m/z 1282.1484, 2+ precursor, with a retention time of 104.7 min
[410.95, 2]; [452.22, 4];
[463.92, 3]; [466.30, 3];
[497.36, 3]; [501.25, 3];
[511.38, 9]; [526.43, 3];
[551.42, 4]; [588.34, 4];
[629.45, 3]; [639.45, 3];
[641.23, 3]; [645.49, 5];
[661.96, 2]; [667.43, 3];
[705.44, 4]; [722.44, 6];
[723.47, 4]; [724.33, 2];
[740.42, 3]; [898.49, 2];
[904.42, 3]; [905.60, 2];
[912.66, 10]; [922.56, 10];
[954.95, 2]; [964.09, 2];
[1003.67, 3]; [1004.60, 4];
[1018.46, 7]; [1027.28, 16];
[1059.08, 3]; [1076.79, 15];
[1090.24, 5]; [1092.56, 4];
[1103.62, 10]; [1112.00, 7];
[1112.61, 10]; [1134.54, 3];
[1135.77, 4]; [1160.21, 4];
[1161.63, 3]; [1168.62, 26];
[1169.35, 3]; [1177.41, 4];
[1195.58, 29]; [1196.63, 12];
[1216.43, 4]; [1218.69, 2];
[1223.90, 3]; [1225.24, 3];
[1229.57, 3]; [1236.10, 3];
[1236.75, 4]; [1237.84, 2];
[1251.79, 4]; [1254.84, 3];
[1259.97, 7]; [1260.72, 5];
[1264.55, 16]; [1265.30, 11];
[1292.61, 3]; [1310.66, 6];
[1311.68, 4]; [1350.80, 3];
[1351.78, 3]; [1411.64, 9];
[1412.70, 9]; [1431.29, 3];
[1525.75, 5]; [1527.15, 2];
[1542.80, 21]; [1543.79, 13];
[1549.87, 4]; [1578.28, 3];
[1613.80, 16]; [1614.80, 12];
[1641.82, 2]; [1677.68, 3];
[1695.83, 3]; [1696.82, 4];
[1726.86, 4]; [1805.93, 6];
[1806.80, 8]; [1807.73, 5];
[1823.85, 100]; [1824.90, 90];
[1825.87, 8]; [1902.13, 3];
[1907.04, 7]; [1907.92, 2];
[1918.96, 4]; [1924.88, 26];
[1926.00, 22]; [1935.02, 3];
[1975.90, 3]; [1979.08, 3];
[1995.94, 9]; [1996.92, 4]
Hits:
#1 NLIAVGATPLAMTDC(+57.02)LNYGSPEKK (0.99)
Modifications: carbamidomethylation on C15
Explained intensity: 73%
Bond coverage: 18 of 23
Neutral mass: 2562.282 Da
Order taken from the database: C15-L16, N17-Y18, P21-K24
Peaks accounted for:
y4+ 501.25
y5+ +S 588.34
y6+ +G 645.49
y10+ 1195.58
y11+ +D 1310.66
y12+ +T 1411.64
y13+ +M 1542.80
y14+ +A 1613.80
y15+ +L 1726.86
y16+ +P 1823.85
y16++ 912.66
y17+ +T 1924.88
y18+ +A 1995.94
y19++ +G 1027.28
y20++ +V 1076.79
y21++ +A 1112.00
y22++ +I 1168.62
y23++ +L 1225.24
b5+ 511.38
b7+ +GA 639.45
b8+ +T 740.42
b16+ 1641.82
b18+ +NY 1918.96
b19+ +G 1975.90
y8-H2O+ 904.42
y11-H2O+ 1292.61
y13-NH3+ 1525.75
y16-H2O+ 1805.93
y16-NH3+ 1806.80
b6-NH3+ 551.42
b8-H2O+ 722.44
b11-H2O+ 1003.67
b11-NH3+ 1004.60
b12-H2O+ 1134.54
b13-NH3+ 1236.75
b14-H2O+ 1350.80
b14-NH3+ 1351.78
y8+ or a10+ 922.56
y10+ isotope 1196.63
b13-NH3+ isotope 1237.84
y11+ isotope 1311.68
y12+ isotope 1412.70
y13+ isotope 1543.79
y14+ isotope 1614.80
y16-NH3+ isotope 1807.73
y16+ isotope 1824.90
y17+ isotope 1926.00
y18+ isotope 1996.92

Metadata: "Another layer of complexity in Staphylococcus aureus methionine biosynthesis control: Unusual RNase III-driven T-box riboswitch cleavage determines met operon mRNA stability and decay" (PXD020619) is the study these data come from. The origin of the sample is Staphylococcus aureus subsp. aureus str. Newman. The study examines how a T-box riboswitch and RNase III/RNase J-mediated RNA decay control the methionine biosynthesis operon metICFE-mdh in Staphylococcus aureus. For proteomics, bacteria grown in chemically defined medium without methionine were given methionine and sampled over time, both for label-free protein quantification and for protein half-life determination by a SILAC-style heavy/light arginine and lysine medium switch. The sample: strain: Newman; material: cells; medium: chemically defined medium without methionine; treatment: methionine addition after methionine deprivation; dose: 10 mM methionine; time: 60 min after methionine addition; method: Orbitrap Elite, label-free. Proteolysis: trypsin. For these spectra the fragmentation method was CID. Fragment masses are of low resolution, good to about 0.5 m/z.